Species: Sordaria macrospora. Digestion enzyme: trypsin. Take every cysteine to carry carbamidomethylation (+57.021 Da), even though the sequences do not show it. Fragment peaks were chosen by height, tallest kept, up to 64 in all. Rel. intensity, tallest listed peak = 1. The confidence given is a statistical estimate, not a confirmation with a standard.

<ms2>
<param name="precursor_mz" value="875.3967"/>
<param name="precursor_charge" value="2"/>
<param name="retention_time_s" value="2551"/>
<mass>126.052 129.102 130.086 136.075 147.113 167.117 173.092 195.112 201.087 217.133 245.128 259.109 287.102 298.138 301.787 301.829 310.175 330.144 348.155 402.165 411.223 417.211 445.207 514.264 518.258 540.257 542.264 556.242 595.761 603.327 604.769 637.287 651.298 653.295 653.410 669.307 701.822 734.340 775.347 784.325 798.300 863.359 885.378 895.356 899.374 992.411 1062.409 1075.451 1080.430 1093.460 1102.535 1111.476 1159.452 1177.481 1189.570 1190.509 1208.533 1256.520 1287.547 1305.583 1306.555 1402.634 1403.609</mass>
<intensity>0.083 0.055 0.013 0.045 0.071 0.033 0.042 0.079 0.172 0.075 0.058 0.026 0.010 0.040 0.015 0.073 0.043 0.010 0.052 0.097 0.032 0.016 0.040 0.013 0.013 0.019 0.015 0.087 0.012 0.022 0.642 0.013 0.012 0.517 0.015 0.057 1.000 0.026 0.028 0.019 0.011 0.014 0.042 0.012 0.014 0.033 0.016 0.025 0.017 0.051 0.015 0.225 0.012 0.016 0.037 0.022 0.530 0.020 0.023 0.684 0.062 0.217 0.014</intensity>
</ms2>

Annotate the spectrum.
* 129.102 = y1-18
* 130.086 = y1-17
* 136.075 = immonium Y
* 147.113 = y1
* 167.117 = internal-PP-28
* 173.092 = a2
* 195.112 = internal-PP
* 201.087 = b2
* 217.133 = internal-FP-28
* 245.128 = internal-FP
* 310.175 = y2
* 330.144 = b3-18
* 348.155 = b3
* 411.223 = y3
* 417.211 = a4
* 445.207 = b4
* 514.264 = a5
* 518.258 = internal-PPPPE
* 542.264 = b5
* 556.242 = y9^2
* 595.761 = y10-18^2
* 604.769 = y10^2
* 651.298 = y5-18
* 653.295 = y11^2
* 669.307 = y5
* 701.822 = y12^2
* 885.378 = y7
* 1093.460 = y9-18
* 1111.476 = y9
* 1190.509 = y10-18
* 1208.533 = y10
* 1305.583 = y11
* 1402.634 = y12

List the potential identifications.
1. AEFPPPPETDEETYK [firm, 99%]

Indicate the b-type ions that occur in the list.
b2, b3, b4 and b5.

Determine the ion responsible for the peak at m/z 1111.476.
The peak at m/z 1111.476 comes from y9, that is, the last 9 residues (PETDEETYK), charge 1+.